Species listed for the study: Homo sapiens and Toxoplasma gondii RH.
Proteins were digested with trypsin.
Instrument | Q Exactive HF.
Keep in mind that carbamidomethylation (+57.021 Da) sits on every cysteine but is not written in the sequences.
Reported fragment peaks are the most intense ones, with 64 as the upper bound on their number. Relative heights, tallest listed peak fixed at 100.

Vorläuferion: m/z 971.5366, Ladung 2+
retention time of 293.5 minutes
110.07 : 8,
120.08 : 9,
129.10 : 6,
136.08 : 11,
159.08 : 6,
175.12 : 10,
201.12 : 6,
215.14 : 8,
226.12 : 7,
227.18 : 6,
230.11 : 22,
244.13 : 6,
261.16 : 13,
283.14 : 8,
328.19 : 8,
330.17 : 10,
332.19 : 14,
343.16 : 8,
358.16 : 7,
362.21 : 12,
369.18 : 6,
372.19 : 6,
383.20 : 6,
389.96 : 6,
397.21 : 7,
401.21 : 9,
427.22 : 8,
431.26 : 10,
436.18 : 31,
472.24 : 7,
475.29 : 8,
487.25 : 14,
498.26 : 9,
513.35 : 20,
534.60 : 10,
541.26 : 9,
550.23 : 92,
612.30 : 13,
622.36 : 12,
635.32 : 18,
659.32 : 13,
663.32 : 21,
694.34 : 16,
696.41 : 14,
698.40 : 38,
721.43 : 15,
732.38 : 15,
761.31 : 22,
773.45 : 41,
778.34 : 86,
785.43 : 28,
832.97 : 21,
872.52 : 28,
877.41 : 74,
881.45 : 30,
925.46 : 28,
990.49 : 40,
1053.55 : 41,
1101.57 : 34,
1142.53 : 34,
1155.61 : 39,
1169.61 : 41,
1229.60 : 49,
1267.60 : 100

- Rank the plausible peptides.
  TLDAASAAQQLVTQLVANK - high

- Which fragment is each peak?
  y7 at 773.45 | b12 at 1169.61 | y8 at 872.52 | y3 at 332.19 | y2 at 261.16 | b7-H2O at 612.30 | b3 at 330.17 | y4 at 431.26 | b4 at 401.21 | b6-H2O at 541.26 | b2 at 215.14 | b5 at 472.24 | y2-NH3 at 244.13 | b4-H2O at 383.20 | y1-H2O at 129.10

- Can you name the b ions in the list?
  b2, b3, b4, b5 and b12.

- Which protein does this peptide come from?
  Myosin G (BN1205_099880, B6K9E4, Toxoplasma gondii), residues 772 to 790.